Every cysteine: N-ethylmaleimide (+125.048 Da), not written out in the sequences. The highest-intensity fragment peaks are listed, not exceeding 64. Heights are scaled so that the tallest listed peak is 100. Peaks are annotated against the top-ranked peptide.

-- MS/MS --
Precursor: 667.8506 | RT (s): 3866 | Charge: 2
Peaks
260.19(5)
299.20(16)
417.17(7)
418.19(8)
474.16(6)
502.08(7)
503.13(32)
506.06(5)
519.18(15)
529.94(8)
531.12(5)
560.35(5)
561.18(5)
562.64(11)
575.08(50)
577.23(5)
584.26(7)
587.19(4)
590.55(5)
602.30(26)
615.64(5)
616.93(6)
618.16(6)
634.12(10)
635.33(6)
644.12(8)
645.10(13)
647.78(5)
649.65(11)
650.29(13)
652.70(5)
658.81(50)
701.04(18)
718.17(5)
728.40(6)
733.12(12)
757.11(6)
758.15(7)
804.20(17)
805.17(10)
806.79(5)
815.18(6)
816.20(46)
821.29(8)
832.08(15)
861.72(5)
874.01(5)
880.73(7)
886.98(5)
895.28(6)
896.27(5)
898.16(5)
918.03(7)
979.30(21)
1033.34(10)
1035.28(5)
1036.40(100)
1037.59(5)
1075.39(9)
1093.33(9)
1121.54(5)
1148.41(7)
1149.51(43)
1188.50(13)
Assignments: y2 at 260.19, y4 at 503.13, y5 at 602.30, y6 at 701.04, y7 at 816.20, y8 at 979.30, y9 at 1036.40, y10 at 1149.51, y10^2+ at 575.08, b3 at 299.20, b5 at 519.18, b6 at 634.12, b7 at 733.12, b8 at 832.08, b10 at 1075.39, b11 at 1188.50, y5-18 at 584.26, b5-17 at 502.08, b8-17 at 815.18, a8 at 804.20, prec-18^2+ at 658.81, y9 13C at 1037.59
Possible sequences:
1) GQLGYDVVNELK (0.99)
PTMs: none; Elemental formula: C59H95N15O20; Calculated monoisotopic mass: 1333.6878 Da

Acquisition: Protein digestion was performed with trypsin. Instrument: Orbitrap Fusion Lumos, CID. MS2 resolution: low (0.5 m/z tolerance).